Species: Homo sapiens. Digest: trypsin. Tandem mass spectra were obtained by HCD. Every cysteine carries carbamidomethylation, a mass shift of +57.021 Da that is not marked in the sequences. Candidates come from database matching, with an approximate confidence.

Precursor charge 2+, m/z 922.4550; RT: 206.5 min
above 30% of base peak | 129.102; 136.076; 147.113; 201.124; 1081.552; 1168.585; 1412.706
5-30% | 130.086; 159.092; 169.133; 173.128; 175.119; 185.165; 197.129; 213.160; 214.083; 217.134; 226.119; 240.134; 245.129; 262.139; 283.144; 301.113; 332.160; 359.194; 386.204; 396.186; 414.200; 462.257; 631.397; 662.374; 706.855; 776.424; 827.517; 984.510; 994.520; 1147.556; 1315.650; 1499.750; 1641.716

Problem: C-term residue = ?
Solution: Lysine, symbol K.

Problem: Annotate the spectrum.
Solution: 147.113 y1; 262.139 y2; 462.257 y4; 662.374 y6; 776.424 y7; 994.520 y9; 1081.552 y10; 1168.585 y11; 1315.650 y12; 1412.706 y13; 706.855 y13++; 1499.750 y14; 201.124 b2; 129.102 y1-H2O; 130.086 y1-NH3; 240.134 b3-H2O; 414.200 b5-H2O; 173.128 a2; 217.134 int. PF-CO; 245.129 int. PF; 332.160 int. SPF

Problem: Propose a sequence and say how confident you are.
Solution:
#1 LSGSSPFSSAFNSLSLDK, 99%

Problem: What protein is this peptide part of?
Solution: Protein NYNRIN (NYNRIN, Q9P2P1), residues 1501 to 1518.

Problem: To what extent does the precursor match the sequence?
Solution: Compared with the calculated m/z (922.4573), the error amounts to -2.4 ppm.

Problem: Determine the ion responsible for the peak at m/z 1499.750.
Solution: What appears at m/z 1499.750 is y14, namely the last 14 residues (SPFSSAFNSLSLDK), charge 1+.